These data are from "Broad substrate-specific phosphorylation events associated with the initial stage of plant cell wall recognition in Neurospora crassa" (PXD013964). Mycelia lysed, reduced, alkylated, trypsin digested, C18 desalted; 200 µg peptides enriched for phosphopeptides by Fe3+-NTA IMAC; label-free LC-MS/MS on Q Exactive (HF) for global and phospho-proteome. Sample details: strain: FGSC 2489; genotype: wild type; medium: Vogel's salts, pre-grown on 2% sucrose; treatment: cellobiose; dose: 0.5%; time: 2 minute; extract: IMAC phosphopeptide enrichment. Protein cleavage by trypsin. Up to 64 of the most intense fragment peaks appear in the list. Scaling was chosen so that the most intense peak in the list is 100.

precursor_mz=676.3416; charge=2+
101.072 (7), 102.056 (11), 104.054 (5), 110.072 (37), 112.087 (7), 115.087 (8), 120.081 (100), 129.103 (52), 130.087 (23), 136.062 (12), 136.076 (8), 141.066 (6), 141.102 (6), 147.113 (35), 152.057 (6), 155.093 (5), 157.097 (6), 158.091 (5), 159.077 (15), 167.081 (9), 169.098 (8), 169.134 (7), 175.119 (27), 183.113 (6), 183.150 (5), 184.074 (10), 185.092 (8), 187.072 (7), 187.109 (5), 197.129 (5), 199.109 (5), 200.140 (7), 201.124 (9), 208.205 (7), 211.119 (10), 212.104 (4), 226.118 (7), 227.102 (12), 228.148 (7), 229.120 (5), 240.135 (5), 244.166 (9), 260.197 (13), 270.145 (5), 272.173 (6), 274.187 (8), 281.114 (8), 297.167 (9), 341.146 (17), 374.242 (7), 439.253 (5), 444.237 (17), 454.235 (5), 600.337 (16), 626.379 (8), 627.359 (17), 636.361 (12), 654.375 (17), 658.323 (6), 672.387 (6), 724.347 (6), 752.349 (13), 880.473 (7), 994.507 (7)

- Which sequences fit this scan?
    ARS[+79.9663]FPLPENLK, 99%

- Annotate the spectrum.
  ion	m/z
y1 +K	147.113
y2 +L	260.197
y3 +N	374.242
y5 +PE	600.337
b2 +AR	228.148
b6	752.349
y1-H2O	129.103
y1-NH3	130.087
b2-NH3	211.119
b3-H3PO4	297.167
b4-H3PO4	444.237
b6-H3PO4	654.375
b8-H3PO4	880.473
b9-H3PO4	994.507
prec-H3PO4^2	627.359
int. PEN	341.146
E immonium	102.056
R-NH3 immonium	112.087
F immonium	120.081